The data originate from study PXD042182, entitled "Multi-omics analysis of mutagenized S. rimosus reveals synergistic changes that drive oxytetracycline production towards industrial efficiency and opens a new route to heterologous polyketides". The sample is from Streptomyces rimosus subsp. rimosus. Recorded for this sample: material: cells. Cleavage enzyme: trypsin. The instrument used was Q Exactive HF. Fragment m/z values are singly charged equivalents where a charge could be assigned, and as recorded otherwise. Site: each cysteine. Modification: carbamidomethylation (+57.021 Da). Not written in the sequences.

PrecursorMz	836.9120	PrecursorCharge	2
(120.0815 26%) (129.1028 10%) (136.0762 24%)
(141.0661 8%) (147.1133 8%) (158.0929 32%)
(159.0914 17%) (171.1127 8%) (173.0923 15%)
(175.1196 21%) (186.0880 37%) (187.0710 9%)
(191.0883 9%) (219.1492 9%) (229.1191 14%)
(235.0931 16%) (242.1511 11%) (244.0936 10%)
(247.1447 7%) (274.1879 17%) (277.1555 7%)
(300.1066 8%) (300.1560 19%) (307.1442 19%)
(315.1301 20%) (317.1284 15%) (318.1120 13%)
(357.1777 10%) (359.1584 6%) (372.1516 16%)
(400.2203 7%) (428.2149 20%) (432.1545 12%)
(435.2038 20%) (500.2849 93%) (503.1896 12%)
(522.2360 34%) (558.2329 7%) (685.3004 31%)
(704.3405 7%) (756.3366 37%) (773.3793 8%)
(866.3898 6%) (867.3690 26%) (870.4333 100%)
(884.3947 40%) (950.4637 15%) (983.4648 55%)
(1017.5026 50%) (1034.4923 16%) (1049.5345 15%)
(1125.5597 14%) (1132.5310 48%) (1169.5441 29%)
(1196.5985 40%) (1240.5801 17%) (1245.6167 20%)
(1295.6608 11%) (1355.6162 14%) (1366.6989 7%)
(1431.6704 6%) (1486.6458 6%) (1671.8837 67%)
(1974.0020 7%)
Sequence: GAIDALDFPGTDPEVR (0.99)
Mods: none
Chemical formula: C73H113N19O26
Intensity explained: 36%
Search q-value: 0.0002
Peaks accounted for:
m/z 120.0815: Imm-F
m/z 158.0929: y1-17
m/z 175.1196: y1
m/z 242.1511: b3
m/z 274.1879: y2
m/z 300.1560: int(AID)
m/z 357.1777: b4
m/z 400.2203: a5
m/z 428.2149: b5
m/z 500.2849: y4
m/z 773.3793: y7
m/z 870.4333: y8
m/z 1017.5026: y9
m/z 1132.5310: y10
m/z 1245.6167: y11
m/z 1431.6704: y13